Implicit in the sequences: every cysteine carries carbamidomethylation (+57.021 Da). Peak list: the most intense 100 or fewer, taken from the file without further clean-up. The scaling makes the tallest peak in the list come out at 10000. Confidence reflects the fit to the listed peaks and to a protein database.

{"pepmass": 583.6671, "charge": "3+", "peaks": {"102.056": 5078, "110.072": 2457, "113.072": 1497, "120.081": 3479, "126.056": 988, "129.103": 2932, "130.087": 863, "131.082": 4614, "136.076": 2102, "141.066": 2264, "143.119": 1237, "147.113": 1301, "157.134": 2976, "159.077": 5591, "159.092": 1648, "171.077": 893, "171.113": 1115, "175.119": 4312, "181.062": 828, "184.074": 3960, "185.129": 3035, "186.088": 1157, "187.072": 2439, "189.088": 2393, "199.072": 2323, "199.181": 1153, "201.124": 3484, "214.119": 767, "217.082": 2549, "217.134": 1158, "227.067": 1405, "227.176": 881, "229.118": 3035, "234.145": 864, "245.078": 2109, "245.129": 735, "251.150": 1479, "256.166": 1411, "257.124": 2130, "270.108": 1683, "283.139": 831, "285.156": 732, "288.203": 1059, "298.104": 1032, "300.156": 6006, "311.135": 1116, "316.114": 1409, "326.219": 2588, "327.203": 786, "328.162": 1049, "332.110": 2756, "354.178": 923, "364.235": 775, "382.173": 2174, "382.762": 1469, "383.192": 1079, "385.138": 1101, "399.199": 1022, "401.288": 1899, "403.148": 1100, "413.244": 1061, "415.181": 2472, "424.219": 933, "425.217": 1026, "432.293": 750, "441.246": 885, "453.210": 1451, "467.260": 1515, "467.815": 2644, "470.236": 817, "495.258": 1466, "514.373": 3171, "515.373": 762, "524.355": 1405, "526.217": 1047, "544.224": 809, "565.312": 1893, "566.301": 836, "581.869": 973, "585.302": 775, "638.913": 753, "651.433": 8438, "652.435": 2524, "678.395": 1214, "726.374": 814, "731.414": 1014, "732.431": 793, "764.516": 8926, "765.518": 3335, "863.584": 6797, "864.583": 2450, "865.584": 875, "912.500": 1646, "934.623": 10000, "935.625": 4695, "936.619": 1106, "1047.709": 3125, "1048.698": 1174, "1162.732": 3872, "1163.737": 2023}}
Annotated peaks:
934.623,y8
764.516,y6
651.433,y5
863.584,y7
300.156,int DAL
159.077,b2
102.056,E immonium
935.625,y8 iso1
131.082,a2
175.119,y1
1162.732,y10
201.124,int LD-CO
765.518,y6 iso1
514.373,y4
1047.709,y9
185.129,int AL
229.118,int LD
157.134,int AL-CO
332.110,int SED
467.815,y8²⁺
326.219,y5²⁺
217.082,int SE
652.435,y5 iso1
415.181,int DALD
110.072,H immonium
864.583,y7 iso1
187.072,int DA
189.088,int SE-CO
199.072,int SE-H2O
141.066,b2-H2O
245.078,int ED
1163.737,y10 iso1
401.288,y3
270.108,b3-H2O
251.150,int LH
382.762,y6²⁺
316.114,int EDA
227.067,int ED-H2O
524.355,y9²⁺
143.119,int AV-CO
199.181,int LL-CO
171.113,int AV
385.138,b4-H2O
403.148,b4
288.203,y2
298.104,int EDA-H2O
581.869,y10²⁺
227.176,int LL
865.584,y7 iso2
364.235,int LHL
515.373,y4 iso1
432.293,y7²⁺
Proposed peptides:
* ASEDALDIAVLHLLLR (confidence 99%)
Modified residues: none
Chemical formula: C78H133N21O24
Precursor error: -2.1 ppm
Backbone bonds with an ion: 12 of 15
From protein: Uncharacterized protein (NCU09658, Q7S265)
Residues: 831-846
Taxon: Neurospora crassa
Measured neutral mass: 1747.979 Da
Residues the ladder does not order: A1-S2, E3-D4, A5-L6

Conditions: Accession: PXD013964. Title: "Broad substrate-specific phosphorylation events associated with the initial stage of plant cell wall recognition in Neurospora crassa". Organism of origin: Neurospora crassa. Recorded for this sample: strain: FGSC 2489; genotype: wild type; medium: Vogel's salts, pre-grown on 2% sucrose; treatment: D-xylose; dose: 2 mM; time: 2 minute. Cleavage enzyme: trypsin. Data acquired on Q Exactive.